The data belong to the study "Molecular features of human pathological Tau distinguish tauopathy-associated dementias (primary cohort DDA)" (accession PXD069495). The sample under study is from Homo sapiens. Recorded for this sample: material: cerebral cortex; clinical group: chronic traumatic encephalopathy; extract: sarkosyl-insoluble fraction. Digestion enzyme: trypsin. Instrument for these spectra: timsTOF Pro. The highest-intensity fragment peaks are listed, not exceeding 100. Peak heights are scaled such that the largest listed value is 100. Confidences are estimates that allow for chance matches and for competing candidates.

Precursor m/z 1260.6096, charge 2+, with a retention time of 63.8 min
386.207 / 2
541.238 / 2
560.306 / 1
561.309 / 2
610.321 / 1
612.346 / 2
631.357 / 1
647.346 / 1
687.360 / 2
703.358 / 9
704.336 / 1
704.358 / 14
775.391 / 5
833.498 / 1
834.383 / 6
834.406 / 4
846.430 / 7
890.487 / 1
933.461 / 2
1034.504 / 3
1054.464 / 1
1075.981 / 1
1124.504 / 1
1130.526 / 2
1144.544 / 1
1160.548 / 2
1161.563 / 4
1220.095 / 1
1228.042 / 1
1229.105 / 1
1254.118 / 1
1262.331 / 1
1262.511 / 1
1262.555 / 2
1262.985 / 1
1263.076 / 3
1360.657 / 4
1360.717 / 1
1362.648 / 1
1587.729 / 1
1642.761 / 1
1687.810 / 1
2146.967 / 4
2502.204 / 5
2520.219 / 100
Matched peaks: 687.36: y6+, 834.41: y7+, 933.46: y8+, 1034.50: y9+, 1360.66: y12+, 2146.97: y20+, 1130.53: y21++, 560.31: b5+, 647.35: b6+, 775.39: b7+, 846.43: b8+, 1160.55: b11+, 1587.73: b15+, 1144.54: y10-H2O+, 2520.22: precursor+
Top candidate: FIIGESQAGEQPTQTVM[+15.9949]PGQVMR
Probability correct: 50%
Alternatives: FIIGESQAGEQPTQTVMPGQVM[+15.9949]R 45%
These differ only in where the modification sits.
Organism: Homo sapiens
Neutral mass: 2519.205 Da